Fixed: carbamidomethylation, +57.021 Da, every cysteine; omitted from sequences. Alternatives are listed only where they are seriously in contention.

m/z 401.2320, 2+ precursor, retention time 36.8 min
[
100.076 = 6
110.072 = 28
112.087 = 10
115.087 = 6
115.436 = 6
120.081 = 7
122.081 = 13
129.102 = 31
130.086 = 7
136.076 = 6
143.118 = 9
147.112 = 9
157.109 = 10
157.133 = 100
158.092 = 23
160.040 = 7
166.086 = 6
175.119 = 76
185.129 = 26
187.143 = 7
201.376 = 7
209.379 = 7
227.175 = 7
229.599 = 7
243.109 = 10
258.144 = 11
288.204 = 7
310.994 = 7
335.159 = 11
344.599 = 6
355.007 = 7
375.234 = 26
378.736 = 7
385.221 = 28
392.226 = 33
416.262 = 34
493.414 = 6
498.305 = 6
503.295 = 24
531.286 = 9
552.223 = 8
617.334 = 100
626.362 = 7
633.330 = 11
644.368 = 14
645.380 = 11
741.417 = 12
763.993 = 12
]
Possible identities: {"ALNQSLR": "98%"}
Error: -1.3 ppm | Cleavages seen: 5 of 6 | Neutral mass: 800.449 Da
Fragment ions: 157.133 is a(2), 617.334 is y(5), 175.119 is y(1), 392.226 is p-H2O^2, 375.234 is y(3), 185.129 is b(2), 503.295 is y(4), 158.092 is y(1)-NH3, 157.109 is y(1)-H2O, 112.087 is imm R-NH3, 243.109 is int. NQ, 288.204 is y(2)

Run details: Source organism: Mus musculus. Recorded for this sample: strain: E14 embryonic stem cells; material: nuclear extract; genotype: endogenous N-terminal FLAG-HA-tagged Kat6b; treatment: FLAG affinity purification, bait KAT6B; extract: anti-FLAG pull-down eluate, in-gel trypsin digest. Proteins were subjected to digestion with trypsin. The spectra come from Orbitrap Fusion Lumos, and fragmentation was by HCD.